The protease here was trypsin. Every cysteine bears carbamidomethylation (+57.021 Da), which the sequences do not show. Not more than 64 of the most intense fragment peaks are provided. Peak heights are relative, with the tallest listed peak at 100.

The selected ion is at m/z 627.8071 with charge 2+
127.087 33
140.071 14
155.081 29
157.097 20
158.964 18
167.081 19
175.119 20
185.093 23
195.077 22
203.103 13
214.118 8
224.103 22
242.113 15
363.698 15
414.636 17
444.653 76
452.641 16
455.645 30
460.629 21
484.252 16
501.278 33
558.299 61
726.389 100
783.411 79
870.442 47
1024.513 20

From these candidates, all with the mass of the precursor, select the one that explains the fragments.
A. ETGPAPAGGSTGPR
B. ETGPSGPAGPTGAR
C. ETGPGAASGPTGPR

ETGPSGPAGPTGAR (B). Matched fragment ions of the b and y series: 4 for A, 9 for B and 4 for C.

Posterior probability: 99%
Marked peaks:
mz,ion
127.09,internal GP-CO
155.08,internal GP
157.10,internal PS-CO
167.08,internal PS-H2O
175.12,y1
185.09,internal PS
203.10,a2
224.10,internal GPS-H2O
242.11,internal GPS
363.70,y8++
484.25,y11++
501.28,y5
558.30,y6
726.39,y8
783.41,y9
870.44,y10
1024.51,y12